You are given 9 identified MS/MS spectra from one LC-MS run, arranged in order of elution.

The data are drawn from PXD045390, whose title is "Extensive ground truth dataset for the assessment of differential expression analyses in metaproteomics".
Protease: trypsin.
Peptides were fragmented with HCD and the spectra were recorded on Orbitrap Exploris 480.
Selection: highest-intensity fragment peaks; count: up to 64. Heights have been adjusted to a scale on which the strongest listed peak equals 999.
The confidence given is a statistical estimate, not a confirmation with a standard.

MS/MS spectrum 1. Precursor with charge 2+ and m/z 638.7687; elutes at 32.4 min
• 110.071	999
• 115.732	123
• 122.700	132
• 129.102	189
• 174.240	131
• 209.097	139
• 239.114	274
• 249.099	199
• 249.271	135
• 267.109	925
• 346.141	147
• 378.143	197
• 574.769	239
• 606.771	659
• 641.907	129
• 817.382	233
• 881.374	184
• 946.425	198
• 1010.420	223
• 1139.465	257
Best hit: HEEGPSAM(+15.99)M(+15.99)QK (confidence 0.90)
Elemental formula: C50H81N15O20S2
Bond coverage: 3 of 10
Precursor neutral mass: 1275.523 Da
Peak identities: 881.374 y8, 1010.420 y9 +E, 1139.465 y10 +E, 267.109 b2 +HE, 129.102 y1-H2O, 817.382 y8-CH4SO, 946.425 y9-CH4SO, 249.099 b2-H2O, 378.143 b3-H2O, 239.114 a2, 606.771 precursor-CH4SO++, 110.071 immonium H

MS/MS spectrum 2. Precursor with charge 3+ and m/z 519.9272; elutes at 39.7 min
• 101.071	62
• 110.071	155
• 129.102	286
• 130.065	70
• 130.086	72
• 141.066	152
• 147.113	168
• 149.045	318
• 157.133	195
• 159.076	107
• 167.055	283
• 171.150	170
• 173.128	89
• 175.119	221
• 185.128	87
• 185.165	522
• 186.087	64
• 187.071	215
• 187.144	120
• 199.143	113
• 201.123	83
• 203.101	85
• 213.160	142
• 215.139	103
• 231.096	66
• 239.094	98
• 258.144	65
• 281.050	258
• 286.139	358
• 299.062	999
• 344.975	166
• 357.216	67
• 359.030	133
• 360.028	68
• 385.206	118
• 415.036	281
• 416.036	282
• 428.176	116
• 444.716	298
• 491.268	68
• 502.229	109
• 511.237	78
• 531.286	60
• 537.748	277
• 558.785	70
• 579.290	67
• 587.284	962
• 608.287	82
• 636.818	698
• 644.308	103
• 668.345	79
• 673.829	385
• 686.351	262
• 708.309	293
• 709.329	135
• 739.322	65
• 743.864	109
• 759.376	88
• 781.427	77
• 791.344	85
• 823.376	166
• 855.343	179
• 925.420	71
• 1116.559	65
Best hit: ADVVVADERENGQR (confidence 0.99)
Elemental formula: C62H104N22O25
Bond coverage: 8 of 13
Precursor neutral mass: 1556.760 Da
Peak identities: 175.119 y1 +R, 444.716 y7++, 502.229 y8++ +D, 537.748 y9++ +A, 587.284 y10++ +V, 636.818 y11++ +V, 686.351 y12++ +V, 743.864 y13++ +D, 187.071 b2 +AD, 286.139 b3 +V, 385.206 b4 +V, 159.076 a2, 258.144 a3, 101.071 immonium Q

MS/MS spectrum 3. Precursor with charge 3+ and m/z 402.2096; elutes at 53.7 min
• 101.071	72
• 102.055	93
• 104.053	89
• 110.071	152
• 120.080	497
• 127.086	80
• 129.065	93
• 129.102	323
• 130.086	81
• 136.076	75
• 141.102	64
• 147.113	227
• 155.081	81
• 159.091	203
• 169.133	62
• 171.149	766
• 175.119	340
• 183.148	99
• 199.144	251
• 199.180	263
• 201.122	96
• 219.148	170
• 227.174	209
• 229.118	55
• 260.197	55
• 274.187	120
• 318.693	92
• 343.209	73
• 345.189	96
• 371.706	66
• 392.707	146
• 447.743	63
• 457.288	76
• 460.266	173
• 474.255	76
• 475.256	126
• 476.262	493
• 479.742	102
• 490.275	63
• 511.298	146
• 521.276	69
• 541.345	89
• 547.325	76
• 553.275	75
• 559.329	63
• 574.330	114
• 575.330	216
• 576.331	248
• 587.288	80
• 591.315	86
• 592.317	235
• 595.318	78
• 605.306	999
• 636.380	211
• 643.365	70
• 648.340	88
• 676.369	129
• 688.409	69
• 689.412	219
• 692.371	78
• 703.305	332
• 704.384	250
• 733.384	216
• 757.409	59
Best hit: VFTDHM(+15.99)VLAR (confidence 0.90)
Elemental formula: C53H85N15O15S
Bond coverage: 4 of 9
Precursor neutral mass: 1203.607 Da
Peak identities: 175.119 y1 +R, 371.706 y6++, 479.742 y8++ +TD, 553.275 y9++ +F, 541.345 y5-CH4SO, 447.743 y8-CH4SO++, 521.276 y9-CH4SO++, 219.148 a2, 104.053 immonium M, 110.071 immonium H, 120.080 immonium F

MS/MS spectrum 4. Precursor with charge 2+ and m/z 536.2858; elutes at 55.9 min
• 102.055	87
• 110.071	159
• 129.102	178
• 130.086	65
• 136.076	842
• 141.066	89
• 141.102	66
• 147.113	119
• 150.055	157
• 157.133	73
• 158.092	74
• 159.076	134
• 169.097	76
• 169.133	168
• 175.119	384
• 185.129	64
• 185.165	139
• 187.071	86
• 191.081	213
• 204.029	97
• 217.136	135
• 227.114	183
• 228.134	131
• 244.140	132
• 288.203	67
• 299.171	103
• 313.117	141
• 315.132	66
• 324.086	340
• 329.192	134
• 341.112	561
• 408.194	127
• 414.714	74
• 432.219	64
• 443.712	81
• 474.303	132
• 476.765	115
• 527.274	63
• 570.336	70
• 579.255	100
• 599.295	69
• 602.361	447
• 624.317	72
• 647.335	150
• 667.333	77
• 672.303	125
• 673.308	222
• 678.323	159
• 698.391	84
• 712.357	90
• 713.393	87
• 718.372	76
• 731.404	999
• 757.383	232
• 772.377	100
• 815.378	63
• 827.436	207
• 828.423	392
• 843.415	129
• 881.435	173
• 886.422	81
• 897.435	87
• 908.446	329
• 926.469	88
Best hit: LMEQQLPGR (confidence 0.90)
Elemental formula: C45H78N14O14S
Bond coverage: 5 of 8
Precursor neutral mass: 1070.557 Da
Peak identities: 175.119 y1 +R, 329.192 y3 +PG, 570.336 y5 +QL, 698.391 y6 +Q, 827.436 y7 +E, 158.092 y1-NH3, 217.136 a2, 527.274 precursor-H2O++, 102.055 immonium E

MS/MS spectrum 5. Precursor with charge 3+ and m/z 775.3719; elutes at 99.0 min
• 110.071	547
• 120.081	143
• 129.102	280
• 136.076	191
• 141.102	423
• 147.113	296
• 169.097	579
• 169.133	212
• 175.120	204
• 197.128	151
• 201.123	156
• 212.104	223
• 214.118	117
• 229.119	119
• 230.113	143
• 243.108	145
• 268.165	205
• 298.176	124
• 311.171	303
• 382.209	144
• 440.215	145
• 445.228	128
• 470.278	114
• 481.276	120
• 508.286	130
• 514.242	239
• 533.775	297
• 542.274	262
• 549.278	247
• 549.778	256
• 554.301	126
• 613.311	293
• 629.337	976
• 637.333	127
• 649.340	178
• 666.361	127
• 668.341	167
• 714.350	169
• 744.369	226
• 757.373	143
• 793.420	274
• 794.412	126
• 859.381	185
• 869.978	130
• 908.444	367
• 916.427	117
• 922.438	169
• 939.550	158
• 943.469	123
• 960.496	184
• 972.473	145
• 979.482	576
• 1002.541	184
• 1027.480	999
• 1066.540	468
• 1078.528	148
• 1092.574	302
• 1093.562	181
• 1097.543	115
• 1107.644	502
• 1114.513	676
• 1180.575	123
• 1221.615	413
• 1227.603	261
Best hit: NPGGATAVSTC(+57.02)GANPGM(+15.99)VSWFVK (confidence 0.90)
Elemental formula: C100H154N28O32S2
Bond coverage: 7 of 22
Precursor neutral mass: 2323.094 Da
Peak identities: 147.113 y1 +K, 197.128 y3++ +FV, 666.361 y5 +SW, 1066.540 y9, 533.775 y9++, 1180.575 y10 +N, 212.104 b2 +NP, 668.341 b8, 129.102 y1-H2O, 649.340 y5-NH3, 1002.541 y9-CH4SO, 120.081 immonium F
Probably co-isolated: APVNVNFFAHLSPADDPSAQAR/3 at m/z 775.39, with 169.097 b2, 175.120 y1, 268.165 b3, 382.209 b4, 481.276 b5, 629.337 y6, 744.369 y7, 960.496 b9, 1027.480 y10, 1114.513 y11, 1227.603 y12

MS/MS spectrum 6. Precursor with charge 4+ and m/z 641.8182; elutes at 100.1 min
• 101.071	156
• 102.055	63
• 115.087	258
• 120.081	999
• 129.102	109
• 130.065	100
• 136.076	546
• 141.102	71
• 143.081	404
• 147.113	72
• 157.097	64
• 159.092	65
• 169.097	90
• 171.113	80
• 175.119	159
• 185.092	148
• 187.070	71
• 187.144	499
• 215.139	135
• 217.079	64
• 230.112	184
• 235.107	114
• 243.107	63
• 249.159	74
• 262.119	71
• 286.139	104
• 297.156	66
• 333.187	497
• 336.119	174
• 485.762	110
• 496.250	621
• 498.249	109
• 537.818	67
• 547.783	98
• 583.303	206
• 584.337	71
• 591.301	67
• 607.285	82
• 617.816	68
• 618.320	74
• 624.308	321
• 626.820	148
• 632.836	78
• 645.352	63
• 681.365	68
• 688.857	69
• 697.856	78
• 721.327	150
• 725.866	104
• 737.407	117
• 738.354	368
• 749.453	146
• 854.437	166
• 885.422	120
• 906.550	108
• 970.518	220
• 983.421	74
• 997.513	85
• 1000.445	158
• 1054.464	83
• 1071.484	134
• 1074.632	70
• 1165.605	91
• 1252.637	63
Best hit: AASPAGAYLIGHDVAVADFNQYGTR (confidence 0.90)
Elemental formula: C114H170N32O36
Bond coverage: 11 of 24
Precursor neutral mass: 2563.244 Da
Peak identities: 175.119 y1 +R, 333.187 y3 +GT, 496.250 y4 +Y, 624.308 y5 +Q, 738.354 y6 +N, 885.422 y7 +F, 1000.445 y8 +D, 1071.484 y9 +A, 143.081 b2 +AA, 230.112 b3 +S, 697.856 b15++, 607.285 y5-NH3, 721.327 y6-NH3, 983.421 y8-NH3, 1054.464 y9-NH3, 688.857 b15-H2O++, 115.087 a2, 141.102 PA-CO internal, 157.097 SP-CO internal, 169.097 PA internal, 171.113 IG internal, 185.092 SP internal, 187.070 AD internal, 235.107 AY internal, 243.107 NQ internal, 262.119 FN internal, 286.139 DVA internal, 297.156 PAGA internal, 101.071 immonium Q, 120.081 immonium F, 136.076 immonium Y

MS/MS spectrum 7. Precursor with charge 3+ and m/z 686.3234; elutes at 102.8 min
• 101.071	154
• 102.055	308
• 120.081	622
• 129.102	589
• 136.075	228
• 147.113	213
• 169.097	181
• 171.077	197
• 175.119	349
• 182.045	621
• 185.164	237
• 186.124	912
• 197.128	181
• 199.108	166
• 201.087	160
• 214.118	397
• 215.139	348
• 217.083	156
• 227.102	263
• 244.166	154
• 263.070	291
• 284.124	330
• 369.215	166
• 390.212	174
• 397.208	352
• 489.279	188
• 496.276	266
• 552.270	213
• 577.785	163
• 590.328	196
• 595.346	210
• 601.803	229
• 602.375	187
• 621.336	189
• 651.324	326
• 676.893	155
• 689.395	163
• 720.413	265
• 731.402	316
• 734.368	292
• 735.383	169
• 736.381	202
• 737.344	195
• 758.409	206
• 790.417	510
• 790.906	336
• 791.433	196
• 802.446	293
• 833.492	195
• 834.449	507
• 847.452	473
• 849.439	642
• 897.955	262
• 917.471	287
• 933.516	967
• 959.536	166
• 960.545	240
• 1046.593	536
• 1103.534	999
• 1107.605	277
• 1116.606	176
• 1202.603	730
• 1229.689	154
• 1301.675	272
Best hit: DM(+15.99)GGTPDLM(+15.99)FIIDTNKEK (confidence 0.90)
Elemental formula: C87H141N21O32S2
Bond coverage: 6 of 17
Precursor neutral mass: 2055.948 Da
Peak identities: 147.113 y1 +K, 734.368 y6, 847.452 y7 +I, 960.545 y8 +I, 1107.605 y9 +F, 897.955 y16++, 263.070 b2 +DM(+15.99), 129.102 y1-H2O, 102.055 immonium E, 120.081 immonium F
Probably co-isolated: NVVIDHGVVIPEGLVVGEDAELDAKR/4 at m/z 686.63, with 175.119 y1, 214.118 b2, 489.279 y4, 731.402 y6, 735.383 b7, 802.446 y7, 834.449 b8, 917.471 y8, 933.516 b9, 1103.534 y10, 1202.603 y11, 1301.675 y12

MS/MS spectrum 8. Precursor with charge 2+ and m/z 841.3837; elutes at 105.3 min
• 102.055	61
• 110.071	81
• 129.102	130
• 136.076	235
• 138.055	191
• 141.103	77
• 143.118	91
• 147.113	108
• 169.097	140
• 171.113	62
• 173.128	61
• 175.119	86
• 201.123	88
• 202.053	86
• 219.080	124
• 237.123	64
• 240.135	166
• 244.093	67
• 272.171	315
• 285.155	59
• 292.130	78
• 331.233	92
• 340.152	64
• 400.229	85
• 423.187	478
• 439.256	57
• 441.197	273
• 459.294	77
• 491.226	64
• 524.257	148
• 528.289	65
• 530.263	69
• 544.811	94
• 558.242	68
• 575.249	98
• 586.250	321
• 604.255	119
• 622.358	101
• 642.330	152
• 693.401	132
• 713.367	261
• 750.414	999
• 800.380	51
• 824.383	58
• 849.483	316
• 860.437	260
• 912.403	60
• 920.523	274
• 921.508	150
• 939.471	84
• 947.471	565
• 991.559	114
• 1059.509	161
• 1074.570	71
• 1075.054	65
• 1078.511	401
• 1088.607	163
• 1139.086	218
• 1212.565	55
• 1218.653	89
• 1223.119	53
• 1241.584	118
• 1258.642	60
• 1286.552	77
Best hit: (-17.03)-QEVTYMSFANQQPR (confidence 0.99)
Elemental formula: C73H108N20O24S
Bond coverage: 11 of 13
Precursor neutral mass: 1680.753 Da
Peak identities: 175.119 y1 +R, 272.171 y2 +P, 400.229 y3 +Q, 528.289 y4 +Q, 642.330 y5 +N, 713.367 y6 +A, 860.437 y7 +F, 947.471 y8 +S, 1078.511 y9 +M, 1241.584 y10 +Y, 340.152 b3 +(-17.03)-QEV, 441.197 b4 +T, 604.255 b5 +Y, 423.187 b4-H2O, 586.250 b5-H2O, 102.055 immonium E, 136.076 immonium Y
Probably co-isolated: AM(+15.99)ENLLQKDPSINVIHTINEPAAVGAYQALK/4 at m/z 841.95, with 147.113 y1, 219.080 b2, 331.233 y3, 459.294 y4, 575.249 b5, 622.358 y5, 750.414 y7, 849.483 y8, 920.523 y9, 991.559 y10, 1059.509 b9, 1088.607 y11

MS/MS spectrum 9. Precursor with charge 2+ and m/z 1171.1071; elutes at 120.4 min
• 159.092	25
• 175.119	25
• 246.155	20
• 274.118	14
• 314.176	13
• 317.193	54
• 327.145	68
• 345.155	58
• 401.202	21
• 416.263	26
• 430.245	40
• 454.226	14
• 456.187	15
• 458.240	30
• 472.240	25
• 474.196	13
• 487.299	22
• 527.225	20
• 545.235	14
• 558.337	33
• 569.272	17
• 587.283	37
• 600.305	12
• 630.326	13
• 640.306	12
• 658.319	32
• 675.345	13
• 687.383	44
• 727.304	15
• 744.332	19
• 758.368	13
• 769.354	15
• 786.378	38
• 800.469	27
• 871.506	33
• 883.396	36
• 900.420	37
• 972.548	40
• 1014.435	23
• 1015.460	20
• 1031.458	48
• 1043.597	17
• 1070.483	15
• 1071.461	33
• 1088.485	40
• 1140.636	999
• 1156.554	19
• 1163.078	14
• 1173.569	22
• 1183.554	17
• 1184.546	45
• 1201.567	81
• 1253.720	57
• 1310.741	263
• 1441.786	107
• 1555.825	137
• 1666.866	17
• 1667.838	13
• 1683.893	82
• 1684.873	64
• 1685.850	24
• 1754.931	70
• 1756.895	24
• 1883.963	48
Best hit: WSAIEAQNMGIPATAIEAAVAAR (confidence 0.99)
Elemental formula: C102H165N29O32S
Bond coverage: 20 of 22
Precursor neutral mass: 2340.200 Da
Peak identities: 175.119 y1 +R, 246.155 y2 +A, 317.193 y3 +A, 416.263 y4 +V, 487.299 y5 +A, 558.337 y6 +A, 687.383 y7 +E, 800.469 y8 +I, 871.506 y9 +A, 972.548 y10 +T, 1140.636 y12 +PA, 1253.720 y13 +I, 1310.741 y14 +G, 1441.786 y15 +M, 1555.825 y16 +N, 1683.893 y17 +Q, 1754.931 y18 +A, 1883.963 y19 +E, 274.118 b2 +WS, 345.155 b3 +A, 458.240 b4 +I, 587.283 b5 +E, 658.319 b6 +A, 786.378 b7 +Q, 900.420 b8 +N, 1031.458 b9 +M, 1088.485 b10 +G, 1201.567 b11 +I, 1666.866 y17-NH3, 327.145 b3-H2O, 569.272 b5-H2O, 640.306 b6-H2O, 769.354 b7-NH3, 883.396 b8-NH3, 1014.435 b9-NH3, 1071.461 b10-NH3, 1183.554 b11-H2O, 1184.546 b11-NH3, 430.245 a4, 630.326 a6, 1173.569 a11, 401.202 SAIE internal, 159.092 immonium W